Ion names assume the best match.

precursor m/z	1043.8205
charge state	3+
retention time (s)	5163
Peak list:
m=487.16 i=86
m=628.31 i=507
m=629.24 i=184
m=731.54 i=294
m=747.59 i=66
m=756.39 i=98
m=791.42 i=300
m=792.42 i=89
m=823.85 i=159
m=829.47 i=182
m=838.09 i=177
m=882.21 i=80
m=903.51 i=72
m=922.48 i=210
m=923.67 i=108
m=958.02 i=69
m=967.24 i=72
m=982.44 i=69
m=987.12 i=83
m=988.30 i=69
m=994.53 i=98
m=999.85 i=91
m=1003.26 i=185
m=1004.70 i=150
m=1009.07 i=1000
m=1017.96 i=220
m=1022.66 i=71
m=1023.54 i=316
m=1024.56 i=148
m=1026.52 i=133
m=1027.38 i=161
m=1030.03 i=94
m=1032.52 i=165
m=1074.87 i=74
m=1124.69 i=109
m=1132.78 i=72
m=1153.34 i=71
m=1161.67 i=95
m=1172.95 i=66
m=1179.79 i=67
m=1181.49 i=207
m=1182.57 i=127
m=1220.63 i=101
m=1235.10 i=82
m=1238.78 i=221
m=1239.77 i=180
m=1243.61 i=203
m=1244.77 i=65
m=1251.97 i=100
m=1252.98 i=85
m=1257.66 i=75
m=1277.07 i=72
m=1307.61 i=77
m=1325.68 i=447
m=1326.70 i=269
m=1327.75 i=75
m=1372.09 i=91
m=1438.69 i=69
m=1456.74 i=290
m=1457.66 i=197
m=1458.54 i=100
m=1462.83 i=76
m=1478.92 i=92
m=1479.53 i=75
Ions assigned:
ion	m/z
y6	628.31
y7	791.42
y8	922.48
y9	1023.54
y10	1124.69
y11	1181.49
y13	1325.68
y14	1456.74
y19 2+	1009.07
y26 3+	958.02
b4	487.16
b6	756.39
b22 2+	1251.97
y12-H2O	1220.63
y13-H2O	1307.61
y14-H2O	1438.69
b8-NH3	982.44
b10-H2O	1257.66
b18-H2O 2+	994.53
y6 isotope	629.24
y7 isotope	792.42
y8 isotope	923.67
y9 isotope	1024.56
y11 isotope	1182.57
y13 isotope	1326.70
y14 isotope	1457.66
Plausible peptides: {"C(pyrocam)DIDIRKDLYANNVMSGGTTMYPGIADR": "35%", "anything else": "65%"}

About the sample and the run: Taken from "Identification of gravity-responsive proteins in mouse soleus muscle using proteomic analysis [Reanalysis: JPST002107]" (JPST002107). The sample comes from Mus musculus. Sample conditions: strain: C57BL/6J; material: soleus muscle; treatment: hindlimb unloading. Digestion of the proteins employed trypsin. Tandem mass spectra were obtained on LTQ Orbitrap Elite. Low-resolution MS/MS; allow 0.5 m/z on fragment masses.